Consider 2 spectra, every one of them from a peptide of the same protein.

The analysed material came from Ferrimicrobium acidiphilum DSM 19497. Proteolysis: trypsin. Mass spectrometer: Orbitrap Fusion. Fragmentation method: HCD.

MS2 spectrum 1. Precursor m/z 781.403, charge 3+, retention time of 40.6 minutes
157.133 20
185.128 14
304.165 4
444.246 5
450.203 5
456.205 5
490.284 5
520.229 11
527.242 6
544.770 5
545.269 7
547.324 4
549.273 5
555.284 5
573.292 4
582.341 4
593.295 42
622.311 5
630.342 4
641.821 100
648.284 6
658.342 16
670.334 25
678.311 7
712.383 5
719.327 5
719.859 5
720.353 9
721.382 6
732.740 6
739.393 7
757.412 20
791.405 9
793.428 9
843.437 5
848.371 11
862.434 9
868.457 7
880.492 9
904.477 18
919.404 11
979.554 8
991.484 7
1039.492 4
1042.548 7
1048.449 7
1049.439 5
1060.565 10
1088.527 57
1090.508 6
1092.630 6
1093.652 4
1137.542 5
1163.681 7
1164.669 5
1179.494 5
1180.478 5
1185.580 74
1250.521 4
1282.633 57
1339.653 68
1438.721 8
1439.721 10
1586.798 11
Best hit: AIESTGVVFVGPPPEAIEVMGDK
Estimated confidence: very high, 99%
Ions assigned: y12 2+ = 641.82; y11 = 1185.58; y13 = 1339.65; y10 = 1088.53; y12 = 1282.63; y11 2+ = 593.30; y13 2+ = 670.33; a2 = 157.13; b8 = 757.41; b9 = 904.48; b7 = 658.34; b2 = 185.13; b11 = 1060.57; y14 iso1 = 1439.72; y7 = 791.41; y8 = 862.43; y14 = 1438.72; b8-H2O = 739.39; b11-H2O = 1042.55; y6 = 678.31; y9 = 991.48; y4 = 450.20; y10 2+ = 544.77; y5 = 549.27; y14 2+ = 719.86; a7 = 630.34; int FVG = 304.17
Probable second peptide in the scan: ERIPALAEVLAMEAEAQGGC[Carbamidomethyl]AR [z=3] - y5 = 520.23; y6 = 648.28; y7 = 719.33; y8 = 848.37; b8 = 880.49; y9 = 919.40; b9 = 979.55; y10 = 1048.45; b11 = 1163.68; y11 = 1179.49; y12 = 1250.52

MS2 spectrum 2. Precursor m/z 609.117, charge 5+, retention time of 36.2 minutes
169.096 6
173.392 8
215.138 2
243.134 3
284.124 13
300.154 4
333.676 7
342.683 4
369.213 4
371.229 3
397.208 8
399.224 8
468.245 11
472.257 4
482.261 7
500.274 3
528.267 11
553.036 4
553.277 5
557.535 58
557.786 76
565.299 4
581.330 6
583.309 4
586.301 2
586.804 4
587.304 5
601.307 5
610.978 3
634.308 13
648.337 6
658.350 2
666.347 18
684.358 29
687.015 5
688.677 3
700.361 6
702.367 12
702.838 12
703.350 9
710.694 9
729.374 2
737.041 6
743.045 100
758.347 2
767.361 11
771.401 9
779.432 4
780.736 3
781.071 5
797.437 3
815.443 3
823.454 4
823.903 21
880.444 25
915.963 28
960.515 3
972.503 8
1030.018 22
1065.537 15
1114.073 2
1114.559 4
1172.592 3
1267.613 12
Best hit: LEGVTTTIPADLAILEHPDFHAVEHSTK
Estimated confidence: very high, 99%
Ions assigned: y20 3+ = 743.05; b7-H2O = 684.36; y16 2+ = 915.96; y15 2+ = 880.44; y18 2+ = 1030.02; y14 2+ = 823.90; y19 2+ = 1065.54; y11 2+ = 634.31; int PAD = 284.12; y12 2+ = 702.84; b7 = 702.37; y11 = 1267.61; y9 2+ = 528.27; int PADLA = 468.25; y13 2+ = 767.36; y7 = 771.40; y19 3+ = 710.69; y17 2+ = 972.50; b4 = 399.22; int IPAD = 397.21; b5-H2O = 482.26; y6 = 700.36; int PADLAI = 581.33; int PA = 169.10; y18 3+ = 687.02; y15 3+ = 587.30; y21 3+ iso1 = 781.07; b6-H2O = 583.31; b3 = 300.15; y4 = 472.26; y16 3+ = 610.98; b8-H2O = 797.44; b2 = 243.13; b8 = 815.44; a4 = 371.23; y21 3+ = 780.74; b5 = 500.27; a2 = 215.14; y13-H2O 2+ = 758.35; y20 2+ = 1114.07

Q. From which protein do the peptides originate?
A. biotin carboxylase (accA1, A0A0D8FYI1).

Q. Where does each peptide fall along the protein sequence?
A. AIESTGVVFVGPPPEAIEVMGDK (94-116), LEGVTTTIPADLAILEHPDFHAVEHSTK (412-439).

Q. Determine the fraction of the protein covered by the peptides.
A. Coverage 9% (51/589 residues).